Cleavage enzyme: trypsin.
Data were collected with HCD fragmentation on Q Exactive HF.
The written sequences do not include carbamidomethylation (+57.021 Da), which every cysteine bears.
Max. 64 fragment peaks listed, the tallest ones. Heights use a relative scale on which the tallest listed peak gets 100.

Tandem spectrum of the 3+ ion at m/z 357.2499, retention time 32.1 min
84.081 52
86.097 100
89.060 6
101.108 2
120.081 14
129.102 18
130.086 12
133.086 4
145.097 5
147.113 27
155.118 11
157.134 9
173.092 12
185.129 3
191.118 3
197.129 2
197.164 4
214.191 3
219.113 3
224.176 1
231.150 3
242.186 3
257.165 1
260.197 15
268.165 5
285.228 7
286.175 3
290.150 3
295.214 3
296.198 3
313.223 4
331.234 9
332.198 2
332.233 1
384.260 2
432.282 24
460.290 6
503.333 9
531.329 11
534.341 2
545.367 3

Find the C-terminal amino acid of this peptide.
Residue: lysine (K).

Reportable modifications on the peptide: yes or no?
No, nothing to report.

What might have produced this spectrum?
ALKLVITALK
Estimated confidence: 0.99

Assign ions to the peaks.
* 147.113 = y1
* 260.197 = y2
* 331.234 = y3
* 432.282 = y4
* 545.367 = y5
* 185.129 = b2
* 313.223 = b3
* 129.102 = y1-H2O
* 130.086 = y1-NH3
* 242.186 = y2-H2O
* 295.214 = b3-H2O
* 296.198 = b3-NH3
* 157.134 = a2
* 285.228 = a3
* 145.097 = int TA-CO
* 173.092 = int TA
* 268.165 = int ITA-H2O
* 286.175 = int ITA
* 84.081 = Imm-K-NH3
* 86.097 = Imm-L/I
* 101.108 = Imm-K

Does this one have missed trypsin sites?
Missed cleavages: 1; C-terminal to K3.